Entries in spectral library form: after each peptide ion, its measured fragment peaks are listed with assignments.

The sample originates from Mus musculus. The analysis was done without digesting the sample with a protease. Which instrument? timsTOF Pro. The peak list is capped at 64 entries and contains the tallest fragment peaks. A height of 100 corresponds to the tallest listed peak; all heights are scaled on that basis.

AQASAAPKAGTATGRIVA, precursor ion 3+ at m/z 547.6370
226.145 3.3
411.188 2.9 b5-18
437.570 2.7
455.223 3.2
478.289 3.6
480.239 11.1
508.280 4.2
515.326 6.3 y5
526.803 4.8
529.321 3.1
536.628 7.6
541.267 4.0
549.807 4.0
567.297 3.5
571.832 17.9
583.772 3.4
596.775 3.9
597.301 7.6 b7
603.333 4.3
607.854 2.9
616.376 7.9 y6
641.370 6.3
661.327 7.9
668.374 4.5
677.348 10.6
708.022 2.9
713.404 4.3
721.314 6.5
721.663 3.5
722.410 5.8
734.838 5.7
743.359 6.0
753.852 3.3
755.394 4.7
767.414 5.2 b17-18^2
769.871 5.1
776.914 3.1 y17-17^2
777.409 19.9
777.929 5.9
788.456 7.1 y8
845.377 3.3
845.479 29.6 y9
916.517 26.7 y10
918.518 5.7
1023.598 5.5
1044.618 9.8 y11
1081.485 3.1
1141.654 72.1 y12
1212.694 25.5 y13
1251.667 6.4
1282.735 4.8
1284.726 21.8
1344.691 3.8
1352.669 4.8
1370.756 35.5 y15
1372.770 35.2
1375.786 8.4
1423.779 9.2 y16-18
1441.793 100.0 y16
1484.707 11.2
1493.671 16.2
1553.844 7.5
1622.809 8.1
1645.895 6.9
Conf.: almost certain, 99%

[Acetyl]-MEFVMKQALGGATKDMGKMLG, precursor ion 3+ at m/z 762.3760
303.097 7.6 b2
448.238 2.8
450.166 13.9 b3
469.227 2.5
530.254 3.1
549.234 12.4 b4
560.277 2.8
572.316 4.2
634.328 3.2
644.326 2.5 b12-18^2
654.337 3.1
661.310 5.7
674.336 5.4
680.277 5.6 b5
699.664 2.6
704.694 4.6
705.369 4.3
728.363 5.7
751.356 4.8 y7
766.380 3.9
827.407 2.9
829.396 3.0
831.423 3.1
846.406 7.8
863.391 2.7
879.431 4.2 y8
905.437 5.3
919.447 9.0 b17^2
936.418 6.0 b7
959.451 4.2
961.461 3.6
977.461 8.1
980.492 5.8 y9
1007.462 12.2 b8
1009.470 5.0
1030.526 2.6
1089.443 2.4
1090.522 6.2 y11-18
1108.534 3.9 y11
1165.541 10.8 y12
1271.627 7.1
1417.677 5.6
1477.758 5.5 y15
1547.753 3.1
1605.815 16.1 y16
1648.807 6.3
1719.866 3.0 y17-17
1736.859 17.7 y17
1760.889 4.4
1793.909 3.4
1835.935 7.2 y18
1854.859 4.2
1906.939 6.3
1922.918 2.8
1965.953 21.4 b18
1983.002 14.9 y19
2062.038 5.2
2078.981 14.7 b19-18
2096.989 10.4 b19
2112.022 10.7 y20
2210.069 10.7 b20
2285.103 100.0 p
2290.110 6.4
3494.700 2.4
Conf.: almost certain, 99%

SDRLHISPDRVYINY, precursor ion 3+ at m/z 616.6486
279.110 1.5
291.157 3.4
361.702 1.6 b6^2
362.197 2.3
405.214 7.1 b7^2
439.190 2.3
472.248 2.2 b4
480.573 4.5
518.278 3.6
555.257 2.4 y9-17^2
556.287 6.8
581.306 4.2
591.207 3.0
596.624 1.7
609.304 28.7 b5
611.301 9.9 y10-18^2
611.965 3.6
614.388 1.7
618.257 2.3
646.362 2.8
694.394 1.8 a6
717.338 4.9
717.898 2.4
720.012 1.4
722.393 4.4 b6
733.372 3.2
761.404 1.5
762.918 5.9
763.385 15.0
767.918 1.6 b13-18^2
777.907 2.6
781.371 3.7
791.397 4.6 b7-18
809.412 3.4 b7
820.389 1.7
831.434 4.2
833.922 17.4 b14^2
835.920 2.1
858.409 6.4
859.436 2.0
945.455 3.5
979.437 1.4
1022.498 5.1 y8-17
1039.516 18.9 y8
1059.555 1.5
1112.896 1.5
1126.535 9.6 y9
1177.590 7.9 b10
1230.605 25.5
1239.657 1.5 y10
1248.669 3.2
1322.692 3.1
1411.726 6.3 a12
1422.697 1.7 b12-17
1439.742 28.1 b12
1552.798 24.1 b13
1557.854 1.5
1622.836 6.3
1648.820 6.5 b14-18
1667.847 100.0
1727.880 2.7
1804.867 3.6
1846.911 69.6
2103.105 2.7
Conf.: almost certain, 99%

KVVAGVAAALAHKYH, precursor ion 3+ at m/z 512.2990
322.185 8.9
342.208 7.9
370.199 8.7
370.244 14.6
393.235 8.5
398.239 12.0
411.217 9.0
429.225 6.9
441.238 9.3
447.234 14.8 y3
469.280 8.1
481.283 12.1
491.264 19.3 y9^2
492.289 9.4
502.269 10.5
531.268 14.7
554.344 21.1
584.288 34.3 y4
592.318 40.0
597.364 7.2
601.345 26.1
608.363 8.9 b7-17
610.301 8.9
616.315 15.5
625.396 46.0 b7
629.336 55.4
645.320 7.3
655.322 34.4 y5
658.376 7.0
663.387 100.0
684.372 13.5
686.384 10.1
691.383 44.6
696.414 22.3
703.375 7.5
704.384 27.7
713.377 62.2
722.408 15.4
738.398 14.9
742.045 8.8
766.395 44.4
767.433 14.6
768.379 33.7
800.454 21.2
826.457 8.8
828.441 14.9
839.453 22.7 y7
879.458 6.9
890.517 7.4
909.575 22.9
910.478 26.1 y8
981.512 10.8 y9
982.508 20.6
999.502 24.5
1007.556 9.1
1025.572 20.4
1127.646 18.9
1162.618 8.7
1208.664 21.0 y12
1307.724 8.5 y13
1369.620 10.1
1540.750 32.3
2002.259 10.2
2113.133 8.0
Conf.: almost certain, 99%